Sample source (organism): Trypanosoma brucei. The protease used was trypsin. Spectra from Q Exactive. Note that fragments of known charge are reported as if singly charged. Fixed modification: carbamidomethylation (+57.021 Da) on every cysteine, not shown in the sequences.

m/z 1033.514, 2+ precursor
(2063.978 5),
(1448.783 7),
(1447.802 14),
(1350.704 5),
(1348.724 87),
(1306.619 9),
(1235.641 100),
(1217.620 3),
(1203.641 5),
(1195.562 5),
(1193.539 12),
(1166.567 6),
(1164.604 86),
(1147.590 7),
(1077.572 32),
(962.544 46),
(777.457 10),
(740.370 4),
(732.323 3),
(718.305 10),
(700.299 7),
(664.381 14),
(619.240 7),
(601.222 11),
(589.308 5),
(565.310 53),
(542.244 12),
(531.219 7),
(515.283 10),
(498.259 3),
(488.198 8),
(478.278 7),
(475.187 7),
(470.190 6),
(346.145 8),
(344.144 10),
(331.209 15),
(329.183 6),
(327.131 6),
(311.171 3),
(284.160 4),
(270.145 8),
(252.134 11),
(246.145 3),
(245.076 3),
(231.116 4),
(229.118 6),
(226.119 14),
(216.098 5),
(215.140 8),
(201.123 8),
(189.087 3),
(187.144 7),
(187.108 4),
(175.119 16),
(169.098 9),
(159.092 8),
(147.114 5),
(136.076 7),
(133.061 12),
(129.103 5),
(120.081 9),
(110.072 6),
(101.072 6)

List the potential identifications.
1. GSVEDMVLASDGQLVSFGVR	0.99

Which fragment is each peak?
175.119: y1 +R, 331.209: y3 +GV, 478.278: y4 +F, 565.310: y5 +S, 664.381: y6 +V, 777.457: y7 +L, 962.544: y9 +GQ, 1077.572: y10 +D, 1164.604: y11 +S, 1235.641: y12 +A, 1348.724: y13 +L, 1447.802: y14 +V, 488.198: b5, 619.240: b6 +M, 718.305: b7 +V, 1217.620: y12-H2O, 226.119: b3-H2O, 470.190: b5-H2O, 700.299: b7-H2O, 169.098: internal-SV-H2O, 187.108: internal-SV, 201.123: internal-VE-CO, 229.118: internal-VE, 231.116: internal-MV, 245.076: internal-ED, 344.144: internal-VED, 346.145: internal-DMV, 475.187: internal-VEDM, 101.072: Imm-Q, 120.081: Imm-F

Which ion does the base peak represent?
m/z 1235.641 is y12: the last 12 residues (ASDGQLVSFGVR), charge 1+.

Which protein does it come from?
Flagellar attachment zone protein 1 conserved domain-containing protein (1F7.250, Q586D0), residues 473 to 492.

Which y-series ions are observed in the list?
y1, y3, y4, y5, y6, y7, y9, y10, y11, y12, y13 and y14.